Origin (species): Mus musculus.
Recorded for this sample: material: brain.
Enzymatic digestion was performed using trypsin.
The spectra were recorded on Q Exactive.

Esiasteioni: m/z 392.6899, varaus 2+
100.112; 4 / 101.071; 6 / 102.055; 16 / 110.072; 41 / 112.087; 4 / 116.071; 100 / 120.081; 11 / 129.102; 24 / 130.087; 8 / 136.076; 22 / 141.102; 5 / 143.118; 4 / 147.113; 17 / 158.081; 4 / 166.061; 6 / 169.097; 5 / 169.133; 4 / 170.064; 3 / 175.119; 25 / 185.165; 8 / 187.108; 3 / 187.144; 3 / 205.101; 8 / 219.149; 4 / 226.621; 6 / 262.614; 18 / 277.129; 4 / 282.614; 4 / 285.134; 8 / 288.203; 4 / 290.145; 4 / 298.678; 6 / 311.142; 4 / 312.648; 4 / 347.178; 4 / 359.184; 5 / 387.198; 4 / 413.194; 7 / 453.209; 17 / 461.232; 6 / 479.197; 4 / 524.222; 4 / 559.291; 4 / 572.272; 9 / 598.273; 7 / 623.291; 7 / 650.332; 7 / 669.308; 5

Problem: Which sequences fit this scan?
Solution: FHQQGAP 85%; alternatively anything else 15%

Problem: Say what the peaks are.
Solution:
- y1, 116.071
- y2, 187.108
- b2, 285.134
- b3, 413.194
- b5, 598.273
- b6, 669.308
- y2-H2O, 169.097
- b4-NH3, 524.222
- b4-NH3 2+, 262.614
- imm(Q), 101.071
- imm(H), 110.072
- imm(F), 120.081

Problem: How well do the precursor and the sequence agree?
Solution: theoretical_mz=392.6905; error=-1.5 ppm.